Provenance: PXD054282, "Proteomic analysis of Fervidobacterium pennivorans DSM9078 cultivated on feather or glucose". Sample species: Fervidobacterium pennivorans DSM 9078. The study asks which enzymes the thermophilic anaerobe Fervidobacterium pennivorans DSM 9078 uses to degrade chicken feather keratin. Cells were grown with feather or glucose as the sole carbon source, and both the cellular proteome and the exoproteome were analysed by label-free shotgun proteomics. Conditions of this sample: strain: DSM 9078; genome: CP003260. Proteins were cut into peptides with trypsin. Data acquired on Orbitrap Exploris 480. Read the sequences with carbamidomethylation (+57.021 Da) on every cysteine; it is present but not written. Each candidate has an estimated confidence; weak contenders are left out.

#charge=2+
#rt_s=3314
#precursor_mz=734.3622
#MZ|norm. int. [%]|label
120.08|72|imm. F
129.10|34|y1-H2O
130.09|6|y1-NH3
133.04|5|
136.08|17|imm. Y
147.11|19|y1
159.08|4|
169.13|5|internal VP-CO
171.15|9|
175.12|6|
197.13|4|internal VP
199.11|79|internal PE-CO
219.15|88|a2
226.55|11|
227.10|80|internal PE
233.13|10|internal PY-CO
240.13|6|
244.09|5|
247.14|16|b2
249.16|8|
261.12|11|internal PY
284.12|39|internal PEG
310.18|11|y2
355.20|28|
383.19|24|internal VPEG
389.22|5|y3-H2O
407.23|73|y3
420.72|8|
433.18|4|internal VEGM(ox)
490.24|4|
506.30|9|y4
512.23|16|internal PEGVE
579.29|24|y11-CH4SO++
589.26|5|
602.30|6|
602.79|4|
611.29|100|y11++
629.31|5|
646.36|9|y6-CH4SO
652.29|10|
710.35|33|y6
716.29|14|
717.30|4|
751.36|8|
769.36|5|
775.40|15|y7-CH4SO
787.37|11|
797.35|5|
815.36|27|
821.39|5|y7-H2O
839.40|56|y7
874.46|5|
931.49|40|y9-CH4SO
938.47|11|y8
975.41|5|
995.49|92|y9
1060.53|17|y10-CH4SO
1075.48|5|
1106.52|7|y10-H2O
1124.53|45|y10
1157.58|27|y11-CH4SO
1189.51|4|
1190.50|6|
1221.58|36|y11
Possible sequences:
- FVPEGVEGM(ox)VPYK - near certain
PTMs: oxidation on M9
Calculated monoisotopic mass: 1466.7116 Da
Share of listed intensity explained: 83%
Bond coverage: 10 of 12
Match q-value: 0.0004
From protein: Inosine-5'-monophosphate dehydrogenase (guaB, H9UAF1)
Position in protein: 428-440
Precursor neutral mass: 1466.710 Da
Residues whose order the peaks leave open: F1-V2, G8-M9